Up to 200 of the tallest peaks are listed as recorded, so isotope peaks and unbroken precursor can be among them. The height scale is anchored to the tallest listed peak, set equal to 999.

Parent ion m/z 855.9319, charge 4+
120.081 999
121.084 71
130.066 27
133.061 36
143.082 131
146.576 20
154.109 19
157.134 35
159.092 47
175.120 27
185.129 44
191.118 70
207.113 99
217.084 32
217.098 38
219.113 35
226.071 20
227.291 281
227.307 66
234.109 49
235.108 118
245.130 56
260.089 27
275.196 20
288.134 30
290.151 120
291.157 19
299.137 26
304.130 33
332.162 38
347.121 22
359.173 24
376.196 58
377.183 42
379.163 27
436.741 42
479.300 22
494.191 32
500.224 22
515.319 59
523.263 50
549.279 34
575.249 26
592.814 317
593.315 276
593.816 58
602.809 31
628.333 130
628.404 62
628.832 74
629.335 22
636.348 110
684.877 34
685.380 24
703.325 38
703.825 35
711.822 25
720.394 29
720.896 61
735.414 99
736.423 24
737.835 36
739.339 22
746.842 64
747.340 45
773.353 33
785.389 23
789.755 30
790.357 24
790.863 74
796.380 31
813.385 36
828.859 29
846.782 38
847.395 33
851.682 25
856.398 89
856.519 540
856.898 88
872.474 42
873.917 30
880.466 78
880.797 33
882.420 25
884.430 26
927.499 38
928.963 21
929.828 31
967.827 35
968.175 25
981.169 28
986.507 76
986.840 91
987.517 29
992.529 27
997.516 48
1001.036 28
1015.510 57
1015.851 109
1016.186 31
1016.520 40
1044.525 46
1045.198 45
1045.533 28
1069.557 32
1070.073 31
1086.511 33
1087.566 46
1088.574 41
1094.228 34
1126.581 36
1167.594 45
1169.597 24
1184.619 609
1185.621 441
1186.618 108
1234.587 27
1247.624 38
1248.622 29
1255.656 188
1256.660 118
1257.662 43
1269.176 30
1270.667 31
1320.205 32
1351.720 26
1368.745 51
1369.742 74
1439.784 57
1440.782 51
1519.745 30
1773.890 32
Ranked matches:
* AAFSSGDFTTAINHFTEAIALAPTNHVLFSNR: confident
Mods: none; Chemical formula: C154H230N42O47; Monoisotopic mass: 3419.6899 Da; Precursor mass error: +2.5 ppm; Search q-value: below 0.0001; Neutral mass: 3419.698 Da; Termini: one end was not made by the enzyme
Interpreted peaks: 120.081 -> Imm-F, 121.084 -> Imm-F isotope, 143.082 -> b2, 157.134 -> int. AI-CO, 175.120 -> y1, 185.129 -> int. AI, 191.118 -> int. AF-CO, 207.113 -> int. FS-CO, 217.098 -> int. FS-H2O, 219.113 -> int. AF, 235.108 -> int. FS, 260.089 -> int. SGD, 290.151 -> b3, 291.157 -> b3 isotope, 347.121 -> int. SSGD, 359.173 -> b4-H2O, 376.196 -> y3, 377.183 -> b4, 379.163 -> int. FSSG, 436.741 -> y7++, 500.224 -> int. NHFT, 523.263 -> y4, 549.279 -> int. PTNHV, 592.814 -> y10++, 593.315 -> y10++ isotope, 593.816 -> y10++ 2nd isotope, 628.333 -> y11++, 628.832 -> y11++ isotope, 629.335 -> y11++ 2nd isotope, 636.348 -> y5, 684.877 -> y12++, 685.380 -> y12++ isotope, 720.394 -> y13++, 735.414 -> y6, 736.423 -> y6 isotope, 851.682 -> precursor-NH3++++, 872.474 -> y7, 927.499 -> y17++, 986.507 -> y8, 987.517 -> y8 isotope, 992.529 -> y18-NH3++, 1001.036 -> y18++, 1015.510 -> y28+++, 1015.851 -> y28+++ isotope, 1016.186 -> y28+++ 2nd isotope, 1016.520 -> y28+++ 3rd isotope, 1044.525 -> y29+++, 1069.557 -> y19++, 1087.566 -> y9, 1088.574 -> y9 isotope, 1126.581 -> y20++, 1184.619 -> y10, 1185.621 -> y10 isotope, 1186.618 -> y10 2nd isotope, 1255.656 -> y11, 1256.660 -> y11 isotope, 1257.662 -> y11 2nd isotope, 1269.176 -> y23++, 1351.720 -> y12-NH3, 1368.745 -> y12, 1369.742 -> y12 isotope, 1439.784 -> y13, 1440.782 -> y13 isotope

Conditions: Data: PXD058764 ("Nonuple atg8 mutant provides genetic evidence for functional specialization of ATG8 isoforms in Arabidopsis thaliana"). Species: Arabidopsis thaliana. Sample details: strain: Col-0; material: seedlings, 7-day-old; extract: streptavidin pull-down of biotinylated proteins, on-bead trypsin digest. The peptides come from proteins digested with trypsin. Which instrument and fragmentation? Orbitrap Exploris 480 and HCD.